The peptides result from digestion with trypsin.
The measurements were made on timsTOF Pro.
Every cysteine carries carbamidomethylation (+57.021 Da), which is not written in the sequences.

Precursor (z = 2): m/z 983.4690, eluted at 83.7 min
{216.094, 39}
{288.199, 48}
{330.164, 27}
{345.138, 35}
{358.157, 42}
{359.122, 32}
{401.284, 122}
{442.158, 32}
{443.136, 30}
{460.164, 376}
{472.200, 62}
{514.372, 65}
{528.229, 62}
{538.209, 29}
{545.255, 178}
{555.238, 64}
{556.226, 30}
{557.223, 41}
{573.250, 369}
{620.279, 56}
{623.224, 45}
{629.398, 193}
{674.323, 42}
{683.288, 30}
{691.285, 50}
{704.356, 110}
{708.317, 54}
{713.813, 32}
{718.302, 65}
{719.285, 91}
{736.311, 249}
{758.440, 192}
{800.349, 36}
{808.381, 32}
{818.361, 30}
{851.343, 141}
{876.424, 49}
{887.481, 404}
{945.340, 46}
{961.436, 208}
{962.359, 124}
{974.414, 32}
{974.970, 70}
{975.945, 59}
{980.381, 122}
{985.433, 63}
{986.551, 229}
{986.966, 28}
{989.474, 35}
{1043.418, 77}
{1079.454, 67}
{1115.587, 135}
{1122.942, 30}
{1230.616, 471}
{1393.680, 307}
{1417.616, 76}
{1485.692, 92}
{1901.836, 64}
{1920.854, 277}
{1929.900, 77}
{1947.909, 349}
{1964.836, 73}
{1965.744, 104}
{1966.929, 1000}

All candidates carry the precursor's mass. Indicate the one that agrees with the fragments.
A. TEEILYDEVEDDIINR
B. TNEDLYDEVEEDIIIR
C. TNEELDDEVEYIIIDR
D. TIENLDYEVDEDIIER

B, TNEDLYDEVEEDIIIR. Series b and y, matched ions: 0 for A, 18 for B, 3 for C and 0 for D.

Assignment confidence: very strong, 99%
Marked peaks: b2 = 216.094, y2 = 288.199, b3 = 345.138, internal EDL = 358.157, y3 = 401.284, b4-H2O = 442.158, b4-NH3 = 443.136, b4 = 460.164, internal NEDL = 472.200, y4 = 514.372, a5 = 545.255, b5-H2O = 555.238, b5-NH3 = 556.226, b5 = 573.250, y5 = 629.398, a6 = 708.317, b6-H2O = 718.302, b6-NH3 = 719.285, b6 = 736.311, y6 = 758.440, b7 = 851.343, y7 = 887.481, b8-H2O = 962.359, b8 = 980.381, y8 = 986.551, b9 = 1079.454, y9 = 1115.587, y10 = 1230.616, y11 = 1393.680